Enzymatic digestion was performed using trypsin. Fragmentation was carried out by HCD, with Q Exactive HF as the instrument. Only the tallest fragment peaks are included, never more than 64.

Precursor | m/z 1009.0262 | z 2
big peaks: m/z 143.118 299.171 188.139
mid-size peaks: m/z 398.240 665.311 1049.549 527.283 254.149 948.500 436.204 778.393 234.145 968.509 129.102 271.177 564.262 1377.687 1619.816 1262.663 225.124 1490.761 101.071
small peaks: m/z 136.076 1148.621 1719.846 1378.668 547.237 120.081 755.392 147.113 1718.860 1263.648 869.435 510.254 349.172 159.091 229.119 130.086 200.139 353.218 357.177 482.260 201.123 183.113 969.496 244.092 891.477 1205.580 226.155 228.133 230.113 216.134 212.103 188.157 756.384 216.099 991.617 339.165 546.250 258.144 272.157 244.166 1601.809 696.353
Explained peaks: Q immonium (101.071), y1-H2O (129.102), y1-NH3 (130.086), a1 (143.118), y1 (147.113), internal VT-H2O (183.113), internal QV-CO (200.139), internal VT (201.123), internal TQ-H2O (212.103), internal QS (216.099), y2-H2O (216.134), internal QV (228.133), internal VE (229.119), internal TQ (230.113), y2 (234.145), internal VTG (258.144), a2 (271.177), b2 (299.171), internal QVE-H2O (339.165), y3 (349.172), internal QVE (357.177), b3 (398.240), y4 (436.204), b4-NH3 (510.254), b4 (527.283), y5-H2O (546.250), y5-NH3 (547.237), y5 (564.262), y6 (665.311), b6 (755.392), y7 (778.393), b7 (869.435), y8 (891.477), y9 (948.500), b8 (968.509), y10 (1049.549), y11 (1148.621), y12 (1262.663), y13 (1377.687), y14 (1490.761), y15-H2O (1601.809), y15 (1619.816)
What it could be: {"(+57.02)-LQVELDNVTGLLTQSDSK": 0.70, "something else": 0.30}
Measured neutral mass: 2016.038 Da